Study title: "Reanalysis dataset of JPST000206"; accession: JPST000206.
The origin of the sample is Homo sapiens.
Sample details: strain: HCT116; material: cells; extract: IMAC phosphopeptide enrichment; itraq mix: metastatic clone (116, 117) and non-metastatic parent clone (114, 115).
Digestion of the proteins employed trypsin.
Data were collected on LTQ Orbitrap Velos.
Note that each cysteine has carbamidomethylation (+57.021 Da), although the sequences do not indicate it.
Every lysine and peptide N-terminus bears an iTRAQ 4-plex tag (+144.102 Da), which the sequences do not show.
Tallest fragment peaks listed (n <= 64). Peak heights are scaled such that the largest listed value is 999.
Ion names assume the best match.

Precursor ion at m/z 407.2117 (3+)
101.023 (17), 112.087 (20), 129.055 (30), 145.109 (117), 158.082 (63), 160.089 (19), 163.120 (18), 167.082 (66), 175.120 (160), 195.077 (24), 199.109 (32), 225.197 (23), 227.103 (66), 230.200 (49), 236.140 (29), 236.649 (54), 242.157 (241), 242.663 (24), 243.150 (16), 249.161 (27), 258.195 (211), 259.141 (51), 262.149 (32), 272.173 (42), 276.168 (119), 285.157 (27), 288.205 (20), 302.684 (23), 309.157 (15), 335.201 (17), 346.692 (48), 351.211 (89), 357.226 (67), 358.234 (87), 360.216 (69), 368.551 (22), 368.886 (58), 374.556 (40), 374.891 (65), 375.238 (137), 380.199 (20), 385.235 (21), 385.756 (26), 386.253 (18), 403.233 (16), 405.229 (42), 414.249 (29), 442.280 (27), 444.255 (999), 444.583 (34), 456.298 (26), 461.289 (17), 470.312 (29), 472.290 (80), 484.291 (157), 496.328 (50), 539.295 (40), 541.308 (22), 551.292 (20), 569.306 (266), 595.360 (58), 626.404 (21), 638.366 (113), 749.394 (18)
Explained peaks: R-NH3 immonium = 112.09 | tag ion = 145.11 | y1 = 175.12 | a1 = 230.20 | y4++ = 236.65 | b1 = 258.20 | y2-NH3 = 259.14 | y2 = 276.17 | y3-H2O = 357.23 | p-H3PO4+++ = 374.56 | y3 = 375.24 | a3 = 456.30 | y4 = 472.29 | b3 = 484.29 | y5-H3PO4 = 541.31 | y6-H3PO4 = 638.37
Assignment: IPEPS(+79.97)PVTR, confident, 99%
Molecular formula: C48[13C]3H87N13[15N]O18P; Theoretical neutral mass: 1218.6131 Da; Precursor error: +0.1 ppm; Bonds covered: 6 of 8; Taxon: Homo sapiens; Neutral mass: 1218.613 Da; Residues the ladder does not order: P2-E3, P4-S5